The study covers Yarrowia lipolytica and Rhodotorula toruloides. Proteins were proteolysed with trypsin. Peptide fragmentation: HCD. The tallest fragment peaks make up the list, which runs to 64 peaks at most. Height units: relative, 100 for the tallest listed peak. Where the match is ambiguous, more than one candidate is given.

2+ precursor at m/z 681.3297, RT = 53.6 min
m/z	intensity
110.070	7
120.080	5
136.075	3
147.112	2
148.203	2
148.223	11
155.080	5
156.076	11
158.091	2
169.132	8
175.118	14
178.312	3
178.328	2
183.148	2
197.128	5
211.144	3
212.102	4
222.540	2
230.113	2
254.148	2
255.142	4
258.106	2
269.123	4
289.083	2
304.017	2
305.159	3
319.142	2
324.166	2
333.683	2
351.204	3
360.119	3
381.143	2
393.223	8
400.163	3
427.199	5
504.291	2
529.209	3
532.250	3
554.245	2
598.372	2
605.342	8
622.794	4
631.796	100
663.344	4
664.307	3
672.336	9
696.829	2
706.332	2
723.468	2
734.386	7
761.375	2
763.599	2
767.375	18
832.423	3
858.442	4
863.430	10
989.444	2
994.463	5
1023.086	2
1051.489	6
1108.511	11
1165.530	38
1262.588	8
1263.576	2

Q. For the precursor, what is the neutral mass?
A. Applying (m/z − 1.00728) × 2 yields 1360.645 Da.

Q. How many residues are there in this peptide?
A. 13 residues long.

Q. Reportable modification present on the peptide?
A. No, nothing to report.

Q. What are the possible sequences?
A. VPGGGMEESMLVR
Confidence in the match: almost certain

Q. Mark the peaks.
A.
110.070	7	?
120.080	5	?
136.075	3	?
147.112	2	?
148.203	2	?
148.223	11	?
155.080	5	PG internal
156.076	11	?
158.091	2	y1-NH3+
169.132	8	a2+
175.118	14	y1+
178.312	3	?
178.328	2	?
183.148	2	?
197.128	5	b2+
211.144	3	?
212.102	4	PGG internal
222.540	2	?
230.113	2	?
254.148	2	b3+
255.142	4	?
258.106	2	?
269.123	4	PGGG internal
289.083	2	?
304.017	2	?
305.159	3	?
319.142	2	?
324.166	2	?
333.683	2	?
351.204	3	?
360.119	3	?
381.143	2	?
393.223	8	?
400.163	3	PGGGM internal
427.199	5	?
504.291	2	?
529.209	3	PGGGME internal
532.250	3	?
554.245	2	?
598.372	2	?
605.342	8	y5+
622.794	4	y12-H2O++
631.796	100	y12++
663.344	4	?
664.307	3	?
672.336	9	?
696.829	2	?
706.332	2	?
723.468	2	?
734.386	7	y6+
761.375	2	?
763.599	2	?
767.375	18	?
832.423	3	?
858.442	4	?
863.430	10	y7+
989.444	2	?
994.463	5	y8+
1023.086	2	?
1051.489	6	y9+
1108.511	11	y10+
1165.530	38	y11+
1262.588	8	y12+
1263.576	2	?

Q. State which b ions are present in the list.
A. b2 and b3.

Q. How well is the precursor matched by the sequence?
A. The theoretical m/z is 681.3312, which gives an error of -2.2 ppm.

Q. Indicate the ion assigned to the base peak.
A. At m/z 631.796: y12++, corresponding to the last 12 residues (PGGGMEESMLVR), charge 2+.

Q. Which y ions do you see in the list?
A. y1, y5, y6, y7, y8, y9, y10, y11 and y12.